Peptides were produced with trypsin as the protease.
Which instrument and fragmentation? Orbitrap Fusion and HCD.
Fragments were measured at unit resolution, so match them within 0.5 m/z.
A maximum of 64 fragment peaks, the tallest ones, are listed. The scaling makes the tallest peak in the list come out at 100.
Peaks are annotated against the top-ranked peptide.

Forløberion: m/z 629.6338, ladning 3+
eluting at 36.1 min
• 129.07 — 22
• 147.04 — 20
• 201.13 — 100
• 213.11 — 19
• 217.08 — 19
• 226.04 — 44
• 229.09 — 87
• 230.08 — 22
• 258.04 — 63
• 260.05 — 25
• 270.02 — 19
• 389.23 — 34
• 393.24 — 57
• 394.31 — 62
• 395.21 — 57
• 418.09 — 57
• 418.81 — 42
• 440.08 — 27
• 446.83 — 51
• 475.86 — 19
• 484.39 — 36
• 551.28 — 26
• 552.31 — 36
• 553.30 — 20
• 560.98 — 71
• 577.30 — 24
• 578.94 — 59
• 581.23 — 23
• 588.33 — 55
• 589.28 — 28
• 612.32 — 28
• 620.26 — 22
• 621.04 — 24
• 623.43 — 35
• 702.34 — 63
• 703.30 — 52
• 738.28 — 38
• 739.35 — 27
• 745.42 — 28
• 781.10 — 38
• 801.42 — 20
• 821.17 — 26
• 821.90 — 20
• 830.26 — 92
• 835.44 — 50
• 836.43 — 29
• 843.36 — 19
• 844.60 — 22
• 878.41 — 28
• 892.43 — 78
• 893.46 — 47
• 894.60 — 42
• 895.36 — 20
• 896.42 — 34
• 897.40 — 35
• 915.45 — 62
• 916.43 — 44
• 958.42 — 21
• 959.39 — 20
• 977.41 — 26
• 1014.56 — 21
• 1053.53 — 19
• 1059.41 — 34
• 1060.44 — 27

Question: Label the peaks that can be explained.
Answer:
147.04,y1 +K
389.23,y3 +NQ
552.31,y4 +Y
623.43,y5 +A
738.28,y6 +D
835.44,y7 +P
892.43,y8 +G
446.83,y8++
830.26,y16++
229.09,b2 +VE
896.42,b9
129.07,y1-H2O
878.41,b9-H2O
977.41,b10-H2O
201.13,a2
836.43,y7 M+1
893.46,y8 M+1

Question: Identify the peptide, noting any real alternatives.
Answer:
  VEVAGHTDSVGPDAYNQK, confident, 99%

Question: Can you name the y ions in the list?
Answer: y1, y3, y4, y5, y6, y7, y8 and y16.